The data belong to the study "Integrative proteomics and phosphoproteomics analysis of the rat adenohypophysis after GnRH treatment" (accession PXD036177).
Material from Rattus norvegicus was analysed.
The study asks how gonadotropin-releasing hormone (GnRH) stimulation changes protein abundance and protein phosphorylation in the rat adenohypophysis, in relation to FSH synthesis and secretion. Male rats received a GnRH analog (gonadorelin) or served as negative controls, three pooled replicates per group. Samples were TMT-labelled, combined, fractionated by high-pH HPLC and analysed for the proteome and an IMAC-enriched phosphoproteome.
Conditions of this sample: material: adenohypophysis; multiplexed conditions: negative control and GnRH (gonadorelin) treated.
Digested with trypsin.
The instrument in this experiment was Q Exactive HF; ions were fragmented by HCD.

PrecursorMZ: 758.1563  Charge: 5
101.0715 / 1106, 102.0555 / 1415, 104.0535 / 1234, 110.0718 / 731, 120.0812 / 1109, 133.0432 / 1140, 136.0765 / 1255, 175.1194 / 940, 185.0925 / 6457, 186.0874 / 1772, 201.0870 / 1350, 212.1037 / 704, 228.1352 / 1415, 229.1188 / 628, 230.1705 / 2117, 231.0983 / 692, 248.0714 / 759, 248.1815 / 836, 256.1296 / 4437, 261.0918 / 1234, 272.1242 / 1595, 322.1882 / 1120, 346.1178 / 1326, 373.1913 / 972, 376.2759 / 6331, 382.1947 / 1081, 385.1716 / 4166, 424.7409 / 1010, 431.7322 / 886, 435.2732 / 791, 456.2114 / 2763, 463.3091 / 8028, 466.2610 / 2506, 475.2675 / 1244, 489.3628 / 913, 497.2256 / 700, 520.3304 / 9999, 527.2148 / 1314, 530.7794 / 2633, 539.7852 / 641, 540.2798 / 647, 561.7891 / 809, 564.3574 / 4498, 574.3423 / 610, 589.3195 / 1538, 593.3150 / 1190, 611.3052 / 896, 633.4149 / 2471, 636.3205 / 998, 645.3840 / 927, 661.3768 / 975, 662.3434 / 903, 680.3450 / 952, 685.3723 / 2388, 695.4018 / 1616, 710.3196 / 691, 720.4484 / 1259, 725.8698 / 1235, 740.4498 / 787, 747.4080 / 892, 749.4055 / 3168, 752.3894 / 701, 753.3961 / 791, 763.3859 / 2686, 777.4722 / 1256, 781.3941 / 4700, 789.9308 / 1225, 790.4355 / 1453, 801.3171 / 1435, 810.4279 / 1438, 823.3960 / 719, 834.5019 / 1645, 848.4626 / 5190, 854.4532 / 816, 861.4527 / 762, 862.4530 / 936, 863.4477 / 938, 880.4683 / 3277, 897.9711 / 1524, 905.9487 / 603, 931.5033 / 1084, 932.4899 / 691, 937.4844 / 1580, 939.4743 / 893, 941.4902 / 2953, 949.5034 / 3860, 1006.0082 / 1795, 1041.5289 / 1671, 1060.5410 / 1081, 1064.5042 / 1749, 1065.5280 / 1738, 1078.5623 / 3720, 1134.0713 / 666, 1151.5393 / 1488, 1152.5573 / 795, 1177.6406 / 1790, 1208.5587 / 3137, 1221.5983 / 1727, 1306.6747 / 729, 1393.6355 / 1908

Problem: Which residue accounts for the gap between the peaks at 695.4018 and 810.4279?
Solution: Taking the difference yields 115.0261, in agreement with aspartate (D), residue mass 115.0269.

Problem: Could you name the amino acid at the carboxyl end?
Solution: Lysine, written K.

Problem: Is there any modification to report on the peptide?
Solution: Yes, the peptide is modified: acetylation on the N-terminus, carbamidomethylation on C8, carbamidomethylation on C14, a TMT 6/10/11-plex tag on K22 and a TMT 6/10/11-plex tag on K31.

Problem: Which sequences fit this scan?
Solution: [+42.0106]-AAAEAANC[+57.0215]IMEVSC[+57.0215]GQAESSEK[+229.1629]PNAEDMTSK[+229.1629] - 0.99

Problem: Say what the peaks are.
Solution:
463.3091,y2
185.0925,b2
376.2759,y1
564.3574,y3
256.1296,b3
385.1716,b4
941.4902,y13^2
456.2114,b5
230.1705,intact tag
1006.0082,y14^2
1221.5983,y9
1041.5289,y15^2
695.4018,y4
272.1242,int AAE
897.9711,y12^2
790.4355,y10^2 isotope
810.4279,y5
801.3171,b8
102.0555,Imm-E
228.1352,a3
346.1178,int ANC[+57.0215]
527.2148,int PNAED
104.0535,Imm-M
789.9308,y10^2
133.0432,Imm-C(cam)
101.0715,Imm-Q
661.3768,int SSEK[+229.1629]
611.3052,y9^2
939.4743,y6
854.4532,y11^2
932.4899,y13-18^2
1134.0713,y17^2
574.3423,int SEK[+229.1629]
Looks chimeric with: [+229.1629]-SFESTVGQGSDTYSYIFR, 3+, precursor 758.37. Ions: y1 175.1194, y2 322.1882, y3 435.2732, b3 593.3150, b4 680.3450, y5 685.3723, b5 781.3941, b6 880.4683, b7 937.4844, y8 1064.5042, y9 1151.5393, y10 1208.5587, y12 1393.6355